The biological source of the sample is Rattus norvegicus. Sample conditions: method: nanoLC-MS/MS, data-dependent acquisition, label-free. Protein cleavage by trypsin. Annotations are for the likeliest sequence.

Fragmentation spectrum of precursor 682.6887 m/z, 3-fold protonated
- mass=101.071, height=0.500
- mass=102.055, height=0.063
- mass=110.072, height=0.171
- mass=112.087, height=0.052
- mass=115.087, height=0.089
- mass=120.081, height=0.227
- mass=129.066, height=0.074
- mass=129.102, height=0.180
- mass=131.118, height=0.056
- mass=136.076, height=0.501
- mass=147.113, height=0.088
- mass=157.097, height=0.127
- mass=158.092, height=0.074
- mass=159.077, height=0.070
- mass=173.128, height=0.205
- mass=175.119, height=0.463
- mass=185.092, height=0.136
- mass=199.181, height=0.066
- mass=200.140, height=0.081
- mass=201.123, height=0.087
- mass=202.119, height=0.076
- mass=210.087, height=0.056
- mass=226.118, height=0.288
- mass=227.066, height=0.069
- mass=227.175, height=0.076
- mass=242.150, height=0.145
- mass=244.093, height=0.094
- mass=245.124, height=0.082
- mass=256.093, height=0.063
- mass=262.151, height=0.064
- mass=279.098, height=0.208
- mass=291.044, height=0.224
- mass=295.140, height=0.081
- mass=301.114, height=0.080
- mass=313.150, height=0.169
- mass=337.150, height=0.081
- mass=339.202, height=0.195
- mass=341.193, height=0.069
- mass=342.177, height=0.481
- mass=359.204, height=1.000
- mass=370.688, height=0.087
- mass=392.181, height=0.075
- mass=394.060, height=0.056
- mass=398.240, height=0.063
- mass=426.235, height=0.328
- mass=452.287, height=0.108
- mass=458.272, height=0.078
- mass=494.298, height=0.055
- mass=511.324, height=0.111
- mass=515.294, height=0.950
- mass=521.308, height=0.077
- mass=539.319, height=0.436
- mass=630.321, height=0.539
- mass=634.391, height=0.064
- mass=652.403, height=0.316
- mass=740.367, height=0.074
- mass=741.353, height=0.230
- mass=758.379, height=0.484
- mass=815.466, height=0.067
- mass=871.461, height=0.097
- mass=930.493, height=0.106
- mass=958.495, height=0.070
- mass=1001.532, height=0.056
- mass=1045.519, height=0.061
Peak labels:
175.119	y1 +R
262.151	y2 +S
359.204	y3 +P
458.272	y4 +V
515.294	y5 +G
630.321	y6 +D
758.379	y7 +Q
871.461	y8 +L
958.495	y9 +S
1045.519	y10 +S
185.092	b2 +SP
313.150	b3 +Q
426.235	b4 +L
539.319	b5 +L
652.403	b6 +I
815.466	b7 +Y
930.493	b8 +D
1001.532	b9 +A
158.092	y1-NH3
245.124	y2-NH3
341.193	y3-H2O
342.177	y3-NH3
740.367	y7-H2O
741.353	y7-NH3
370.688	y7-H2O++
295.140	b3-H2O
521.308	b5-H2O
634.391	b6-H2O
157.097	a2
398.240	a4
511.324	a5
159.077	int AS
173.128	int SL-CO
199.181	int LL-CO
201.123	int SL
226.118	int PQ
227.175	int LL
242.150	int QL
244.093	int QD
279.098	int YD
301.114	int QDG
339.202	int PQL
392.181	int IYD
452.287	int PQLL
101.071	imm. Q
112.087	imm. R-NH3
136.076	imm. Y
Proposed sequence: SPQLLIYDASSLQDGVPSR - 0.99
Modifications: none | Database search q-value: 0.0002 | From protein: Ig-like domain-containing protein (A0ABK0M6N3) | Protein positions: 43-61 | Observed mass: 2045.044 Da | Order not fixed by the main ion series: S1-P2